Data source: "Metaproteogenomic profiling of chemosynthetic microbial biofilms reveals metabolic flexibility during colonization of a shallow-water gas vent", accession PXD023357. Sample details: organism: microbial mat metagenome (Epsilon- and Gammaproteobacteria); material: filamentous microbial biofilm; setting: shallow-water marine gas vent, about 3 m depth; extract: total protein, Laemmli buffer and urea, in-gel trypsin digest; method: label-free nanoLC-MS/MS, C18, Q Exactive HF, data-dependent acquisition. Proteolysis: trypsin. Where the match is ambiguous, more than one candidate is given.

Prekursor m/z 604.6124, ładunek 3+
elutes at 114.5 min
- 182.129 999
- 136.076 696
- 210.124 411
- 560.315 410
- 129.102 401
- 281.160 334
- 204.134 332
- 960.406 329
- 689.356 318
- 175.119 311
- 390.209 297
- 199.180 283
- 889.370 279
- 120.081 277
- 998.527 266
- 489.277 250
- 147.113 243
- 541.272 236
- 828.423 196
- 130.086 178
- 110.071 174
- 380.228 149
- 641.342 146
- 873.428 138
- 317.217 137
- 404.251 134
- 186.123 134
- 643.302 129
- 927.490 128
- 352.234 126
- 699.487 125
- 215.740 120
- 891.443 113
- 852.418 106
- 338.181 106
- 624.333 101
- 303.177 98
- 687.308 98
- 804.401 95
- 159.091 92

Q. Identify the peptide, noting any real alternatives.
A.
  EREDLMDAYEAVSGAR (prob. 99%)

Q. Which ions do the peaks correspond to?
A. 136.076 imm Y; 175.119 y1; 303.177 y3; 390.209 y4; 489.277 y5; 560.315 y6; 643.302 b5; 689.356 y7; 852.418 y8; 889.370 b7; 960.406 b8

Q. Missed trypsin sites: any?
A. Yes, 1; the enzyme did not cut after R2.

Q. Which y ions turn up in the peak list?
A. y1, y3, y4, y5, y6, y7 and y8.

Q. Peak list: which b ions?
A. b5, b7 and b8.

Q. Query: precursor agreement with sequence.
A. theoretical_mz=604.6125; error=-0.1 ppm.